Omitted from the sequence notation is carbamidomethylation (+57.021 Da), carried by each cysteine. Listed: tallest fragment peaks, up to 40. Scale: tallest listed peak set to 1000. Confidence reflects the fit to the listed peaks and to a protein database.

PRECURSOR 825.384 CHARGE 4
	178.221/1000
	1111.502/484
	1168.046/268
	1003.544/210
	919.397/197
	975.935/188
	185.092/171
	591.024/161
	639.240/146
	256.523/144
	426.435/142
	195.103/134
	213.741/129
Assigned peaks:
| m/z | ion |
|---|---|
| 1003.544 | y7 |
| 919.397 | y14(2+) |
| 975.935 | y15(2+) |
| 1111.502 | y18(2+) |
| 1168.046 | y19(2+) |
Hits:
- ETPSLYCLLGDVLGDHSCYDK(+114.04)AWELSR	60%

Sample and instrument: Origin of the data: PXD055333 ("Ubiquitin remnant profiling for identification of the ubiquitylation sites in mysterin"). The sample is from Homo sapiens. Conditions of this sample: strain: HEK293T; material: cells; genotype: mysterin RING finger and ATPase mutant (H4014N/K2426A/K2775A) overexpression; extract: K-ε-GG ubiquitin remnant peptide enrichment. Digested with trypsin. How were the spectra acquired? On Orbitrap Fusion Lumos, using HCD.